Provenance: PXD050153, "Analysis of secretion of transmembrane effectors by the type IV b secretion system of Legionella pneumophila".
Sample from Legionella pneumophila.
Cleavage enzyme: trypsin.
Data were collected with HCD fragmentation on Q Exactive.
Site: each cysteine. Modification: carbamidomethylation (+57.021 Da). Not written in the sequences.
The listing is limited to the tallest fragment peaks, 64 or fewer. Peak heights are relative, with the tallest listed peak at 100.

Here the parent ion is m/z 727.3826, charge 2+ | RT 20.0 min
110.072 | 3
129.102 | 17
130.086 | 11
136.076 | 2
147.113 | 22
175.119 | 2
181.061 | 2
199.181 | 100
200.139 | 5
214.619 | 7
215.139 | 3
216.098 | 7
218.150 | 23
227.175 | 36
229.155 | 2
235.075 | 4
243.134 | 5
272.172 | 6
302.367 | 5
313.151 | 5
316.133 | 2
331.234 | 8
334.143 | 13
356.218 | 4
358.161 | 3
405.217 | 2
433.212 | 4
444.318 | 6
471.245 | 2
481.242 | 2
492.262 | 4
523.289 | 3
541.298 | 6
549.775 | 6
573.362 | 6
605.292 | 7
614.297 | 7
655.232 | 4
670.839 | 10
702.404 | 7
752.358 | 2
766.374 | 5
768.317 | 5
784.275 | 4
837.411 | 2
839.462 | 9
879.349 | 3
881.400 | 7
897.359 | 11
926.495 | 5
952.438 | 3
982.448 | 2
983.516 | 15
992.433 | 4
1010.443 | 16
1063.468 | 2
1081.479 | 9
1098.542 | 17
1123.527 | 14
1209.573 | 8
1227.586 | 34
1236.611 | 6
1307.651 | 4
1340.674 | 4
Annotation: 147.11: y1; 218.15: y2; 331.23: y3; 444.32: y4; 573.36: y5; 702.40: y6; 839.46: y7; 926.50: y8; 983.52: y9; 492.26: y9++; 1098.54: y10; 549.78: y10++; 1227.59: y11; 614.30: y11++; 1340.67: y12; 670.84: y12++; 227.18: b2; 356.22: b3; 471.25: b4; 752.36: b7; 881.40: b8; 1010.44: b9; 1123.53: b10; 1236.61: b11; 1307.65: b12; 129.10: y1-H2O; 130.09: y1-NH3; 200.14: y2-H2O; 1209.57: y11-H2O; 605.29: y11-H2O++; 992.43: b9-H2O; 199.18: a2; 982.45: a9; 215.14: internal IE-CO; 243.13: internal IE; 358.16: internal IED; 110.07: imm H
Sequence: IIEDGSHEELLAK
Certainty: 99%
Mods: none
Molecular formula: C63H104N16O23
Matched intensity: 78%
Cleavages seen: 12 of 12
Measured neutral mass: 1452.751 Da
Order not fixed by the main ion series: none